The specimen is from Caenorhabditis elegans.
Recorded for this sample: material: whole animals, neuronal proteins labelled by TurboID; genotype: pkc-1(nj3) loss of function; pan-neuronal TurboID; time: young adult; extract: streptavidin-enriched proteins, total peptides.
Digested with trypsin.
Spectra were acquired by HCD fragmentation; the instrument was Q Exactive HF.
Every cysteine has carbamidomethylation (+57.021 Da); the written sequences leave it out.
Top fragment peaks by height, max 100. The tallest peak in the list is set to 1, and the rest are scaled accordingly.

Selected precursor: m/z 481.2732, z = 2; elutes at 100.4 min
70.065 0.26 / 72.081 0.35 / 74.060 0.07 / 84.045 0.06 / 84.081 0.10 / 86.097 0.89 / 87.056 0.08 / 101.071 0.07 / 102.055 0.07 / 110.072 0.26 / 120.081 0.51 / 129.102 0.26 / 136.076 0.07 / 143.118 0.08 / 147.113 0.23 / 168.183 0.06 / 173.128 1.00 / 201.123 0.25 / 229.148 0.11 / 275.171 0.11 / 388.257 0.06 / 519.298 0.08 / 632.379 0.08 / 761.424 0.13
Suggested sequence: SLELMLGAK - very high, 99%
Cleavages seen: 6 of 8; From protein: Coatomer subunit beta (copb-1, Q9TYL9); Location: 641-649; Stretches of unproven order: S1-L2, G7-A8
Peaks accounted for:
173.128,a2
86.097,imm L/I
129.102,y1-18
201.123,b2
147.113,y1
761.424,y7
275.171,y3
84.081,imm K-17
632.379,y6
519.298,y5
102.055,imm E
388.257,y4
84.045,imm E-18